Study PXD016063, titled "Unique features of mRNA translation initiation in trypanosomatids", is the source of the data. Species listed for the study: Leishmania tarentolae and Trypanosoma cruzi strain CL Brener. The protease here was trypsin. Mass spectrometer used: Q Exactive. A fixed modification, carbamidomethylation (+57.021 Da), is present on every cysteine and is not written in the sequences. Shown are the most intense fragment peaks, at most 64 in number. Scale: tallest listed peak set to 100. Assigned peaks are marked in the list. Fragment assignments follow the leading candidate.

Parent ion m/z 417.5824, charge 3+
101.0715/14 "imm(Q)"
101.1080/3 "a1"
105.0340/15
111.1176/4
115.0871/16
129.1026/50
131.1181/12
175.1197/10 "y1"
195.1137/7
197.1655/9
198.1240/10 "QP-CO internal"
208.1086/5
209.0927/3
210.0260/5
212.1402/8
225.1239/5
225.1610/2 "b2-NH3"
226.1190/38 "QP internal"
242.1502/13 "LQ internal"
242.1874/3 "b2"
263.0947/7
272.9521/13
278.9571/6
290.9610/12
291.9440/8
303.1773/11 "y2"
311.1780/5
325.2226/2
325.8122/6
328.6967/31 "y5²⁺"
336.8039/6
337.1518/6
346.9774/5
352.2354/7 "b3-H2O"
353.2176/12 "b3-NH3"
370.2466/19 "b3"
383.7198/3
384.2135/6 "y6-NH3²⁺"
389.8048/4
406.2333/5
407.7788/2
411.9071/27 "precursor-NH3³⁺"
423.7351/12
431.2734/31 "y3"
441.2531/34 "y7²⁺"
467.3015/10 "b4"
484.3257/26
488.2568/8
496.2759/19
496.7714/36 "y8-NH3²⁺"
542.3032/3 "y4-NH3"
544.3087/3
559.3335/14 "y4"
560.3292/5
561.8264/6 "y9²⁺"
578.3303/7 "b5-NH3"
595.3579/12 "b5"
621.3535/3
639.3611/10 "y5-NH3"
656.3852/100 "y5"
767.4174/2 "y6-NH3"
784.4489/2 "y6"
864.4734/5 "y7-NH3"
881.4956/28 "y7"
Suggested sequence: KLQPQPQKQR
Conf.: confident, 99%
Modified residues: none | Calculated mass: 1249.7255 Da | Precursor mass error: -0.1 ppm | Explained intensity: 62% | Backbone bonds with an ion: 9 of 9 | Order not shown by the fragments: none